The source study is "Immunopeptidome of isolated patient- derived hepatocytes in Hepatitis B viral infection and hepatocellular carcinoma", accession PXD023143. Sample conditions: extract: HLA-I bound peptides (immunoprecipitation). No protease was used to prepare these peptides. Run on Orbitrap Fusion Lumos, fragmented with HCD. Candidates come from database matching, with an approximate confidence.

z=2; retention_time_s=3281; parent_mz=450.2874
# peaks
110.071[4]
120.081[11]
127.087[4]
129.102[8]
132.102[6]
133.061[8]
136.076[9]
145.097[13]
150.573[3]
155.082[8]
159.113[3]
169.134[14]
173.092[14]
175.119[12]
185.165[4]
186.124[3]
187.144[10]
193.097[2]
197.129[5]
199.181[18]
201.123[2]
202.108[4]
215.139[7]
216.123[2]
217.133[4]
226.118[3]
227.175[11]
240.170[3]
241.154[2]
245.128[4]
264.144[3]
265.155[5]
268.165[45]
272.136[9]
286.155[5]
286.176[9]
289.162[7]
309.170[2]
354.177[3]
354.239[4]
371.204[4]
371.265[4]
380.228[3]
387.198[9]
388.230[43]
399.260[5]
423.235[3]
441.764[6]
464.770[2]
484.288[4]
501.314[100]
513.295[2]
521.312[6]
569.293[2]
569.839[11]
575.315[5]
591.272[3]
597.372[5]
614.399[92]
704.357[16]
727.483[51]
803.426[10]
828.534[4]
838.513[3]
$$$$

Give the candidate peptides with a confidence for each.
ATLLIVNR
Estimated probability: 99%

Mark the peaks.
145.097 is a2, 155.082 is b2-H2O, 173.092 is b2, 175.119 is y1, 187.144 is int. TL-CO, 197.129 is int. TL-H2O, 199.181 is int. LL-CO, 215.139 is int. TL, 227.175 is int. LL, 268.165 is b3-H2O, 272.136 is y2-NH3, 286.176 is b3, 289.162 is y2, 371.204 is y3-NH3, 371.265 is a4, 388.230 is y3, 399.260 is b4, 484.288 is y4-NH3, 501.314 is y4, 597.372 is y5-NH3, 614.399 is y5, 727.483 is y6, 828.534 is y7

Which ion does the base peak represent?
The peak at m/z 501.314 is assigned to y4, which represents the last 4 residues (IVNR), charge 1+.

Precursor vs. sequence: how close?
We calculate m/z 450.2873, so the error is +0.3 ppm.

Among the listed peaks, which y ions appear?
y1, y2, y3, y4, y5, y6 and y7.

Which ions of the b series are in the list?
b2, b3 and b4.